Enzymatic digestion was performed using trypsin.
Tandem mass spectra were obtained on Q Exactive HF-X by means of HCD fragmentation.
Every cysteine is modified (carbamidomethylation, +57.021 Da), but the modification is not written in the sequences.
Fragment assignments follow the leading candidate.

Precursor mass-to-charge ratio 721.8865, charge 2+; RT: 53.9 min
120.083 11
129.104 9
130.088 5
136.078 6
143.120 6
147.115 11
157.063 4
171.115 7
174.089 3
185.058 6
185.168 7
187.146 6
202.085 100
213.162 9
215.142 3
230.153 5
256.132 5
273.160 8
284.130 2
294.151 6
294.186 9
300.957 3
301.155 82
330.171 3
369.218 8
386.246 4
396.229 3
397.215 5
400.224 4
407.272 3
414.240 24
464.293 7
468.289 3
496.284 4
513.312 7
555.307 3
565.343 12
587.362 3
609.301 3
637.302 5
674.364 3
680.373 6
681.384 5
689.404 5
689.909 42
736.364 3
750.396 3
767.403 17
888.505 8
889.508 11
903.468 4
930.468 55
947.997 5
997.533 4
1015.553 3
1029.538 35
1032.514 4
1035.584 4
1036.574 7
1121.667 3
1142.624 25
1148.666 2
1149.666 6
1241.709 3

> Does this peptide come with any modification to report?
Nope.

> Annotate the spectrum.
202.085: b2, 301.155: b3, 930.468: y8, 1029.538: y9, 1142.624: y10, 414.240: b4, 767.403: y7, 565.343: y5, 120.083: immonium F, 147.115: y1, 213.162: internal VL, 294.186: y2, 129.104: y1-H2O, 273.160: a3, 513.312: b5, 185.168: internal VL-CO, 171.115: internal GL, 464.293: y4, 680.373: y6, 136.078: immonium Y, 185.058: b2-NH3, 143.120: internal GL-CO, 130.088: y1-NH3, 397.215: b4-NH3, 386.246: a4, 496.284: b5-NH3, 396.229: b4-H2O, 174.089: a2, 407.272: y3, 284.130: b3-NH3

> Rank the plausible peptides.
* SNVLVYSDTGLFK - 0.90

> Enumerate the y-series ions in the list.
y1, y2, y3, y4, y5, y6, y7, y8, y9 and y10.

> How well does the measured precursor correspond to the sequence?
Calculated m/z: 721.8799; error: +9.1 ppm.

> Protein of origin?
ABC transporter permease (RAK27_06870, A0AAW9K3U4, Carnobacterium maltaromaticum), residues 391 to 403.